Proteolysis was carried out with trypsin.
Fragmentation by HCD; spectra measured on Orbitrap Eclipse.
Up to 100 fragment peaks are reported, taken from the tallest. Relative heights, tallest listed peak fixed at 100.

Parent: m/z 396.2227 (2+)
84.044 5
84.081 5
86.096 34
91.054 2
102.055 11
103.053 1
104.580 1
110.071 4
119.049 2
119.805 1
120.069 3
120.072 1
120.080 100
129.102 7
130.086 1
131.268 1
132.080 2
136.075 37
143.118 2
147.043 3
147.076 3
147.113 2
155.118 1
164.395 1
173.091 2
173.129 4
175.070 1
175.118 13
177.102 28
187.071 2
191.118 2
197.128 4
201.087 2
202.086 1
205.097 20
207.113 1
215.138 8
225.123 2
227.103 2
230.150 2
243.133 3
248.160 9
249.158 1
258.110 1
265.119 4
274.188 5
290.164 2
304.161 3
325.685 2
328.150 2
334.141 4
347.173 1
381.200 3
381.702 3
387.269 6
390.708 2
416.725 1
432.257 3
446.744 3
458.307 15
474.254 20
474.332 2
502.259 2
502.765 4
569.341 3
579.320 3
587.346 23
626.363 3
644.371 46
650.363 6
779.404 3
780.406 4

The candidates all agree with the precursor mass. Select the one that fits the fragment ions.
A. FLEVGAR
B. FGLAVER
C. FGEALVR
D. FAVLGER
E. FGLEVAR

The answer is C.

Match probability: 0.99
Fragment ions: 120.080 -> immonium F; 644.371 -> y6; 86.096 -> immonium L/I; 177.102 -> a2; 587.346 -> y5; 205.097 -> b2; 458.307 -> y4; 175.118 -> y1; 102.055 -> immonium E; 387.269 -> y3; 84.044 -> immonium E-H2O; 274.188 -> y2; 334.141 -> b3; 569.341 -> y5-H2O; 626.363 -> y6-H2O; 173.091 -> internal EA-CO; 201.087 -> internal EA; 187.071 -> internal GE; 258.110 -> internal GEA